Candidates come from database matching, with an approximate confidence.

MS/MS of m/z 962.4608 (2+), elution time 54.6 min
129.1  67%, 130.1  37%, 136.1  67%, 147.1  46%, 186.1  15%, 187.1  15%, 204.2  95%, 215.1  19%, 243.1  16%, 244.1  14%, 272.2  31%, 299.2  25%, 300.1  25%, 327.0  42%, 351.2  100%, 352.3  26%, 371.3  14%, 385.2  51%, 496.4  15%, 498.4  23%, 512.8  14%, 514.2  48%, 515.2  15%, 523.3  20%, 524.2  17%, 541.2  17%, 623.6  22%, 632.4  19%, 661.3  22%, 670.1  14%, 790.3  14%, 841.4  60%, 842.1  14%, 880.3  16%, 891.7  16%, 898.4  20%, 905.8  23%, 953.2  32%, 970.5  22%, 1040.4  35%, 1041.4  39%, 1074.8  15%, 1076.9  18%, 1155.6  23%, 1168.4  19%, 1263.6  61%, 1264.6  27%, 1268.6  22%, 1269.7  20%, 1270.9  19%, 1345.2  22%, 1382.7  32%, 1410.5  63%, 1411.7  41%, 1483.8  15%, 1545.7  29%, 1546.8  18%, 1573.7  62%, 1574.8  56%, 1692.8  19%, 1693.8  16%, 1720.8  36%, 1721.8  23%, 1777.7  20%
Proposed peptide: IEGVYARDETEFYFGK
Est. probability: 99%
Molecular formula: C89H126N20O28
Monoisotopic mass: 1922.9050 Da
Precursor error: +1.0 ppm
Backbone bonds with an ion: 8 of 15
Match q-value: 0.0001
Precursor neutral mass: 1922.907 Da
Residues the ladder does not order: I1-E2, V4-T10
Fragment annotation: 351.2 y3, 204.2 y2, 136.1 immonium Y, 129.1 y1-H2O, 1410.5 b12, 1573.7 b13, 1263.6 b11, 841.4 y14²⁺, 1574.8 b13 iso1, 514.2 y4, 147.1 y1, 1411.7 b12 iso1, 1720.8 b14, 953.2 precursor-H2O²⁺, 272.2 a3, 1545.7 a13, 1264.6 b11 iso1, 352.3 y3 iso1, 300.1 b3, 1721.8 b14 iso1, 661.3 y5, 1777.7 b15, 632.4 b11²⁺, 215.1 a2, 243.1 b2, 186.1 y2-H2O, 515.2 y4 iso1, 371.3 a4, 790.3 y6

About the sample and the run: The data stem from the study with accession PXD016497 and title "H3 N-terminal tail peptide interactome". This one is from Xenopus laevis. Experimental condition: material: egg extract; extract: biotinylated H3.3 N-terminal tail peptide pull-down, streptavidin beads. Proteins were digested with trypsin. MS instrument: Orbitrap Fusion | fragmentation: HCD. Fragment masses are of low resolution, good to about 0.5 m/z.